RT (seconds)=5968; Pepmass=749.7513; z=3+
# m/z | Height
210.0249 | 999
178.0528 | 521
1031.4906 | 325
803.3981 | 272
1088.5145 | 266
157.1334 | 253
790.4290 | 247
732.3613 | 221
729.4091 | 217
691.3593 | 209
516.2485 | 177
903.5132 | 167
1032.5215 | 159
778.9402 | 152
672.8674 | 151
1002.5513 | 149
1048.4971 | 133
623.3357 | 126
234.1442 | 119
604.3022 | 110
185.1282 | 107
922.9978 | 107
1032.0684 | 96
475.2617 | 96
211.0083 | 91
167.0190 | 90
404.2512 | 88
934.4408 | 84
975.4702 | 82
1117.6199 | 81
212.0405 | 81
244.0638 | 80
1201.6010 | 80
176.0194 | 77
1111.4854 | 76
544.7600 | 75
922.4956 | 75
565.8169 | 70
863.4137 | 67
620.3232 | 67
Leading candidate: AIEAFREGKKDVLVATDVASK
Posterior probability: 99%
PTMs: none
Molecular formula: C99H167N27O32
Monoisotopic mass: 2246.2270 Da
Mass error: +2.2 ppm
Matched intensity: 37%
Observed mass: 2246.232 Da
Fragment matches: 157.1334 a2, 185.1282 b2, 234.1442 y2, 404.2512 y4, 565.8169 b10++, 620.3232 y6, 623.3357 b11++, 672.8674 b12++, 691.3593 y7, 729.4091 b13++, 778.9402 b14++, 790.4290 y8, 903.5132 y9, 922.4956 b17++, 922.9978 b17++ isotope, 1002.5513 b9, 1032.0684 y19++, 1117.6199 y11

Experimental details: The study covers Homo sapiens and Mus musculus. Protein digestion was performed with trypsin. For these measurements the instrument was Q Exactive.